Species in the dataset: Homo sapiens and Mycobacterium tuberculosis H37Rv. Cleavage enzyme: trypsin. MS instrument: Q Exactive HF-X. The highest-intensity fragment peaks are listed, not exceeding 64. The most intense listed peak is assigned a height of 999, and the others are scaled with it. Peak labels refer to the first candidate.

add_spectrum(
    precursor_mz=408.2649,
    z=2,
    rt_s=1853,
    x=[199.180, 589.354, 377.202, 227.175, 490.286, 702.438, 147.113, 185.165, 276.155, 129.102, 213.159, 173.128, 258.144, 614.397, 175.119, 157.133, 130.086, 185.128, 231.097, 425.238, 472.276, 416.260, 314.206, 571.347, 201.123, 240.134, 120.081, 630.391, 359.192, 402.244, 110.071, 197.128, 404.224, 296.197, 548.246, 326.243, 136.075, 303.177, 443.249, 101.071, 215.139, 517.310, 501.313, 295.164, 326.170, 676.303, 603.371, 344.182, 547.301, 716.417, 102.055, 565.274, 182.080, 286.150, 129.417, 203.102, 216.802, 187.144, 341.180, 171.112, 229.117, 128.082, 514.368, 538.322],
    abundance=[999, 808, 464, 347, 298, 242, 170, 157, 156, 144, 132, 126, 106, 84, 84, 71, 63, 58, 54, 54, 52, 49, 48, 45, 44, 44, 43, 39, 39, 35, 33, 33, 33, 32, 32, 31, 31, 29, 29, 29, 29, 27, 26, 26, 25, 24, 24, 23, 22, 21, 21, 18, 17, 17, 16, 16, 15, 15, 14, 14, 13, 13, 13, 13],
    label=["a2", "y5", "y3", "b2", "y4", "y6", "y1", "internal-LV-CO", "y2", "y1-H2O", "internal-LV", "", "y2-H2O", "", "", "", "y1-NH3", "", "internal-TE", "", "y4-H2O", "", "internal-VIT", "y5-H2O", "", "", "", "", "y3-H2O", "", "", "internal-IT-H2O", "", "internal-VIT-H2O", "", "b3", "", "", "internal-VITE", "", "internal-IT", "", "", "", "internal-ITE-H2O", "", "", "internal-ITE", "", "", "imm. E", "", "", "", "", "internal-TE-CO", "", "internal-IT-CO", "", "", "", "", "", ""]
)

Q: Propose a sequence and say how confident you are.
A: LLVITEK (prob. 99%)

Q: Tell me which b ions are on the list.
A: b2 and b3.